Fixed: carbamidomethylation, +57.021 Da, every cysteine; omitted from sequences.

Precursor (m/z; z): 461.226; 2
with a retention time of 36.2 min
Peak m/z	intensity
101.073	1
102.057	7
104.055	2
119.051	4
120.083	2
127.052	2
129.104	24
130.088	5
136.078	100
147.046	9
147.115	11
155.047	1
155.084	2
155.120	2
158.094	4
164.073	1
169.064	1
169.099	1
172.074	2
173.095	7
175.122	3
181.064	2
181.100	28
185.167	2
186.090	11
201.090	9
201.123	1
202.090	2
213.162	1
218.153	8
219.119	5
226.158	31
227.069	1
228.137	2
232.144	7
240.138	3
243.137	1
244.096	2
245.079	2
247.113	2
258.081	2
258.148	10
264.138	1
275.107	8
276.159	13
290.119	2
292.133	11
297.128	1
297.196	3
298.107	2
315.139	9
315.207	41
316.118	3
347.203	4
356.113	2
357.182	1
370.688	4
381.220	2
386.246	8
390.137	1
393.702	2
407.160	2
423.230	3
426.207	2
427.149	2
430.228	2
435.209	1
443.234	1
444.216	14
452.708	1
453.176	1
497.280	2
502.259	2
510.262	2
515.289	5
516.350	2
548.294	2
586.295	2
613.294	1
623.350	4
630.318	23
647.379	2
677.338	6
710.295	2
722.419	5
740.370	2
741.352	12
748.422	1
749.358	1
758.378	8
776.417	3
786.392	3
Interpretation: YQDEAPKA
How sure: 0.99
Other contenders: none in contention
Chemical formula: C40H60N10O15
Monoisotopic mass: 920.4240 Da
Intensity explained: 56%
Bond coverage: 6 of 7
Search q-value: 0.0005
From protein: UPF0342 protein BTBSAS_90085 (yheA, A0A1D2L2L8)
Position in protein: 112-119
Protein's organism: Brochothrix thermosphacta
Order taken from the database: K7-A8
Peak assignments:
218.153	y2
315.207	y3
386.246	y4
515.289	y5
258.148	y5^2+
630.318	y6
758.378	y7
292.133	b2
407.160	b3
297.196	y3-18
497.280	y5-18
613.294	y6-17
740.370	y7-18
741.352	y7-17
370.688	y7-18^2+
275.107	b2-17
390.137	b3-17
264.138	a2
452.708	precursor-17^2+
169.099	internal-AP
173.095	internal-EA-28
201.090	internal-EA
226.158	internal-PK
227.069	internal-DE-18
244.096	internal-QD
245.079	internal-DE
298.107	internal-DEA-18
316.118	internal-DEA
101.073	immonium Q
102.057	immonium E
136.078	immonium Y

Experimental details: Cleavage enzyme: trypsin. Tandem mass spectra were obtained on Q Exactive HF-X by means of HCD fragmentation.